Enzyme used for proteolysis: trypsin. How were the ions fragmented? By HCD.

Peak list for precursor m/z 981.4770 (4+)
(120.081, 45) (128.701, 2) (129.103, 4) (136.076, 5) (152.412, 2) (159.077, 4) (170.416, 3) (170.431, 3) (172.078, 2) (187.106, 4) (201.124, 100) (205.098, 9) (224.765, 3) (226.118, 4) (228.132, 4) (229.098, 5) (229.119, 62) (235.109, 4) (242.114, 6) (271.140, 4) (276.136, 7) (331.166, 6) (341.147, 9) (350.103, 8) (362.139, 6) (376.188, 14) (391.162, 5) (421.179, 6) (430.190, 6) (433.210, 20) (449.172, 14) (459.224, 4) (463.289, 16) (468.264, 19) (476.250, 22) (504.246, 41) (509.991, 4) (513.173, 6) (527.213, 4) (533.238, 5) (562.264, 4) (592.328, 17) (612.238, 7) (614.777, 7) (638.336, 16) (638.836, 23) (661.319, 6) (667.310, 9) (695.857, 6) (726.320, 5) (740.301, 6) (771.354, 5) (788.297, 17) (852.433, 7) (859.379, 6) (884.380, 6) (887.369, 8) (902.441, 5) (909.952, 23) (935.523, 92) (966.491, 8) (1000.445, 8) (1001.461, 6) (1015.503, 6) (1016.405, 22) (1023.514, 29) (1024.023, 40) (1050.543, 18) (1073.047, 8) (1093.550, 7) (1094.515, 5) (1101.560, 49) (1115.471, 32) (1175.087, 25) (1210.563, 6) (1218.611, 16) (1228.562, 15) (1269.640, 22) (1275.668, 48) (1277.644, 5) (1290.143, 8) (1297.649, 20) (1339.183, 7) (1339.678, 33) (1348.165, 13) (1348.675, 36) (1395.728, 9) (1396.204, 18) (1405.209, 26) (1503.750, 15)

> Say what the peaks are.
201.124: a2 | 935.523: y8 | 229.119: b2 | 1101.560: y20^2 | 1275.668: y11 | 120.081: immonium F | 504.246: b5 | 1024.023: y18^2+i | 1348.675: y25^2+i | 1115.471: b10 | 1023.514: y18^2 | 1175.087: y21^2 | 909.952: y16^2 | 638.836: y11^2+i | 476.250: a5 | 1016.405: b9 | 433.210: b4 | 1297.649: y24^2 | 468.264: y8^2 | 1050.543: y9 | 1396.204: y26-NH3^2 | 592.328: y5 | 1218.611: y22^2 | 463.289: y4 | 638.336: y11^2 | 1503.750: y13 | 1228.562: b11 | 376.188: b3 | 449.172: int. SM[+15.9949]DV | 1348.165: y25^2 | 205.098: int. FG | 667.310: b6 | 341.147: int. PQD | 1073.047: y19^2 | 350.103: int. SM[+15.9949]D | 966.491: y17^2 | 276.136: int. FGA | 852.433: y15^2 | 362.139: int. M[+15.9949]DV | 661.319: int. PFVEST | 136.076: immonium Y | 459.224: int. DPFV | 159.077: int. TG | 271.140: int. GVN | 235.109: int. AY | 226.118: int. PQ | 129.103: y1-H2O

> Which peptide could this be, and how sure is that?
- DIFGAYSM[+15.9949]DVITGTSFGVNIDSLNNPQDPFVESTKK 99%

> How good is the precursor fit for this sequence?
The expected m/z is 981.4727, making the error +4.3 ppm.

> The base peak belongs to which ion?
Ion a2 is the peak at m/z 201.124: the first 2 residues (DI), charge 1+, minus CO.

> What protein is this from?
Cytochrome P450 3A5 (CYP3A5, P20815), residues 174 to 209.

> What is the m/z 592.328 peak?
m/z 592.328 corresponds to y5, i.e. the last 5 residues (ESTKK), charge 1+.